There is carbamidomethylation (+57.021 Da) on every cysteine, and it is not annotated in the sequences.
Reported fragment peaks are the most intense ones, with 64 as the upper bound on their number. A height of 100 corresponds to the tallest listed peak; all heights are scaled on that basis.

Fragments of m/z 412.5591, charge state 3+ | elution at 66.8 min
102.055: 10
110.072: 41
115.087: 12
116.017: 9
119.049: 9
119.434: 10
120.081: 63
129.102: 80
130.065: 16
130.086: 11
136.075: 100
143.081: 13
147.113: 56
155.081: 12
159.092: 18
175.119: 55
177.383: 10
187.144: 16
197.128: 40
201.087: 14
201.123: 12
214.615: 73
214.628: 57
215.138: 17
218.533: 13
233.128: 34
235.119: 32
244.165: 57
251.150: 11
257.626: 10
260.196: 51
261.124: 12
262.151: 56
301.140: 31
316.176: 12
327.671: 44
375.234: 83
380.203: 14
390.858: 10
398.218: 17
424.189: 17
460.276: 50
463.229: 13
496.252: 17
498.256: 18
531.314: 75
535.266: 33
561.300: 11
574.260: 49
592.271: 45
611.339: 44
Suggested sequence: HPVEEIAAEIK [99%]
Modified residues: none; Calculated monoisotopic mass: 1234.6558 Da; Matched intensity: 33%; Backbone bonds with an ion: 7 of 10; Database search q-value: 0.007; Protein match: Aminotransferase (NAMH_1684, B9L6S6); Neutral mass: 1234.655 Da
Labelled peaks:
102.055: 10 = Imm-E
110.072: 41 = Imm-H
115.087: 12 = unassigned
116.017: 9 = unassigned
119.049: 9 = unassigned
119.434: 10 = unassigned
120.081: 63 = unassigned
129.102: 80 = y1-18
130.065: 16 = unassigned
130.086: 11 = y1-17
136.075: 100 = unassigned
143.081: 13 = unassigned
147.113: 56 = y1
155.081: 12 = unassigned
159.092: 18 = unassigned
175.119: 55 = unassigned
177.383: 10 = unassigned
187.144: 16 = unassigned
197.128: 40 = unassigned
201.087: 14 = unassigned
201.123: 12 = unassigned
214.615: 73 = unassigned
214.628: 57 = unassigned
215.138: 17 = unassigned
218.533: 13 = unassigned
233.128: 34 = unassigned
235.119: 32 = b2
244.165: 57 = unassigned
251.150: 11 = unassigned
257.626: 10 = unassigned
260.196: 51 = y2
261.124: 12 = unassigned
262.151: 56 = unassigned
301.140: 31 = unassigned
316.176: 12 = b3-18
327.671: 44 = unassigned
375.234: 83 = unassigned
380.203: 14 = unassigned
390.858: 10 = unassigned
398.218: 17 = unassigned
424.189: 17 = unassigned
460.276: 50 = y4
463.229: 13 = b4
496.252: 17 = unassigned
498.256: 18 = unassigned
531.314: 75 = y5
535.266: 33 = unassigned
561.300: 11 = unassigned
574.260: 49 = b5-18
592.271: 45 = b5
611.339: 44 = unassigned

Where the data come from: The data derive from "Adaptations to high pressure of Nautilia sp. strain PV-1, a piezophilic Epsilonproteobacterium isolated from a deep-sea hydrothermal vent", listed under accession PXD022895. The sample derives from Nautilia sp. PV-1. Cells lysed in Laemmli buffer with sonication and urea, SDS-PAGE gel bands trypsin-digested, peptides desalted on a precolumn and separated on a 75 µm nano column; label-free spectral counting on Q Exactive HF with nanoelectrospray. Sample conditions: strain: PV-1; material: cells; genome: NZ_CP026530. Digestion was done with trypsin. Acquired on Q Exactive HF.